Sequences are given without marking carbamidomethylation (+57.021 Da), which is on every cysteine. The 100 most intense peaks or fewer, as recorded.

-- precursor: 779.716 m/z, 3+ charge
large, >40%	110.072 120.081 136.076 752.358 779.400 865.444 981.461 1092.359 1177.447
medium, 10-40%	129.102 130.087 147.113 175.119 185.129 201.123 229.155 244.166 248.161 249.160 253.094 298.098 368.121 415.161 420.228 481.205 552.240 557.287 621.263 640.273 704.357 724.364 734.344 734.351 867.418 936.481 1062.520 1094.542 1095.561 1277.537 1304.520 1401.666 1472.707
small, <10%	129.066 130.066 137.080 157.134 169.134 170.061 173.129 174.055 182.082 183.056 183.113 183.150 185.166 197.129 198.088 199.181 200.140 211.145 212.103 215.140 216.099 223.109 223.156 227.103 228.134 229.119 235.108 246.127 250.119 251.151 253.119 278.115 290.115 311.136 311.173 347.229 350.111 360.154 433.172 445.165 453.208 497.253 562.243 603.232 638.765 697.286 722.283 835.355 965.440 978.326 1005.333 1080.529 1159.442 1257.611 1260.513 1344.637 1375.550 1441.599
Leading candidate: HDDIASLLAGSYINYFHCLK
Confidence in the match: 99%
Modified residues: only the fixed ones; Calculated mass: 2336.1260 Da; Bonds covered: 16 of 19; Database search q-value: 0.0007; Observed mass: 2336.126 Da; Order taken from the database: H1-D2, S6-L7, C18-L19
Annotated peaks:
  110.072 imm. H
  120.081 imm. F
  129.066 internal AG
  129.102 y1-H2O
  130.087 y1-NH3
  136.076 imm. Y
  137.080 imm. Y iso1
  147.113 y1
  157.134 internal IA-CO
  173.129 internal SL-CO
  183.113 internal SL-H2O
  185.129 internal IA
  198.088 internal AGS-H2O
  200.140 internal IN-CO
  201.123 internal SL
  216.099 internal AGS
  228.134 internal IN
  229.119 internal DI
  250.119 internal NY-CO
  253.094 b2
  278.115 internal NY
  298.098 internal HC
  311.136 b6-H2O(2+)
  350.111 b3-H2O
  368.121 b3
  420.228 y3
  445.165 internal FHC
  453.208 a4
  481.205 b4
  497.253 b10(2+)
  552.240 b5
  557.287 y4
  562.243 internal NYFH
  621.263 b6-H2O
  704.357 y5
  724.364 a7
  734.344 b7-H2O
  752.358 b7
  865.444 b8
  867.418 y6
  936.481 b9
  981.461 y7
  1062.520 b11-H2O
  1080.529 b11
  1094.542 y8
  1257.611 y9
  1344.637 y10
  1401.666 y11
  1472.707 y12

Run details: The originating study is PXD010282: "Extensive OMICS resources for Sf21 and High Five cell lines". Species in the dataset: Spodoptera frugiperda and Trichoplusia ni. The sample: strain: Sf21; material: cells; extract: tryptic peptides, high pH reversed-phase prefractionated; method: MaxQuant Andromeda peak list, HCD FTMS. Peptides were generated by digestion with trypsin. Peaks come from MaxQuant's processed lists, in which most multiply charged fragments are given as 1+.